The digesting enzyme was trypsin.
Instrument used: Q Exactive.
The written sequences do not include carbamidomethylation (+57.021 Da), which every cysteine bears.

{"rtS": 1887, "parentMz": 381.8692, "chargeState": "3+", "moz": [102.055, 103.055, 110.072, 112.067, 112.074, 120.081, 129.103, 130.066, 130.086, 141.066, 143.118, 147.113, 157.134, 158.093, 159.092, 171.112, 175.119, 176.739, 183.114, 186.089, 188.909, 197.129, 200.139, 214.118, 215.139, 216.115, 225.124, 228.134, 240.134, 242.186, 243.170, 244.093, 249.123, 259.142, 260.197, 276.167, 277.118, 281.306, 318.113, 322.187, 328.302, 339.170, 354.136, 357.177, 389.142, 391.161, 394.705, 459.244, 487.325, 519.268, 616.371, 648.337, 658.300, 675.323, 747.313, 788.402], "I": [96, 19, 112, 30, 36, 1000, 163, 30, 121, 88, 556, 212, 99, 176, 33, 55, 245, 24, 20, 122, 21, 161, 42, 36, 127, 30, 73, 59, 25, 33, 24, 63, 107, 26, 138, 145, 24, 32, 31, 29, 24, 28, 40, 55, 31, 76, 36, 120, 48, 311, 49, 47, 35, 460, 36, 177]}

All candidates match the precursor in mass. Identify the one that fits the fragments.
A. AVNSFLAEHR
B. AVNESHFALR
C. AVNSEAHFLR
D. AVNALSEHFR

Answer: D
Counting the matched b and y ions gives 2 for A, 3 for B, 3 for C and 7 for D.

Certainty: near certain, 99%
Matched peaks: immonium E = 102.055, immonium H = 110.072, immonium F = 120.081, a2 = 143.118, y1-17 = 158.093, b2 = 171.112, y1 = 175.119, int. NA = 186.089, int. VN = 214.118, y2 = 322.187, b4-17 = 339.170, y6(2+) = 394.705, y3 = 459.244, y5-17 = 658.300, y5 = 675.323, y6 = 788.402